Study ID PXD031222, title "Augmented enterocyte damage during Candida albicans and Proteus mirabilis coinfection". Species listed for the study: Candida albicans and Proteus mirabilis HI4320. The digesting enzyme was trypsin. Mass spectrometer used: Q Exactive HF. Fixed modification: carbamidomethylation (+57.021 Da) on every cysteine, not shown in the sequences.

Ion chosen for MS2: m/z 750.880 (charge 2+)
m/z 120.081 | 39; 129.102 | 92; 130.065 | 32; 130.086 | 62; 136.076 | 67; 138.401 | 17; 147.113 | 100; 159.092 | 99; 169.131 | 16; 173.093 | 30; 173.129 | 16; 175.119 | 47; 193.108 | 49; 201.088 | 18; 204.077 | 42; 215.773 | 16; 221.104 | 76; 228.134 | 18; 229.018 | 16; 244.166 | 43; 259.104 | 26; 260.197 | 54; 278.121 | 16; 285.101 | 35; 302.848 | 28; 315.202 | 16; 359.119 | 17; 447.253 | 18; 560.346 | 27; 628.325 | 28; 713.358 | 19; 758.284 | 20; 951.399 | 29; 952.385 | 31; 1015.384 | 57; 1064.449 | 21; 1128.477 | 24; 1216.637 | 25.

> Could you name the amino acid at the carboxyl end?
Lysine, symbol K.

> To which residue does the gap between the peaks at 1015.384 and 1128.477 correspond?
That is a gap of 113.093, so it matches leucine or isoleucine (L/I) (residue mass 113.084).

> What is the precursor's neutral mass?
1499.745 Da; that is (m/z − 1.00728) times 2.

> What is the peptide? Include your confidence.
HM(ox)GWTEAADLIIK
Probability: 0.99

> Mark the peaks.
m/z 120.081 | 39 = none; 129.102 | 92 = y1-H2O+; 130.065 | 32 = none; 130.086 | 62 = y1-NH3+; 136.076 | 67 = none; 138.401 | 17 = none; 147.113 | 100 = y1+; 159.092 | 99 = immonium W; 169.131 | 16 = none; 173.093 | 30 = none; 173.129 | 16 = none; 175.119 | 47 = none; 193.108 | 49 = none; 201.088 | 18 = none; 204.077 | 42 = none; 215.773 | 16 = none; 221.104 | 76 = b2-CH4SO+; 228.134 | 18 = none; 229.018 | 16 = none; 244.166 | 43 = none; 259.104 | 26 = none; 260.197 | 54 = y2+; 278.121 | 16 = none; 285.101 | 35 = b2+; 302.848 | 28 = none; 315.202 | 16 = none; 359.119 | 17 = none; 447.253 | 18 = none; 560.346 | 27 = none; 628.325 | 28 = none; 713.358 | 19 = none; 758.284 | 20 = b6+; 951.399 | 29 = b9-CH4SO+; 952.385 | 31 = none; 1015.384 | 57 = b9+; 1064.449 | 21 = none; 1128.477 | 24 = b10+; 1216.637 | 25 = none.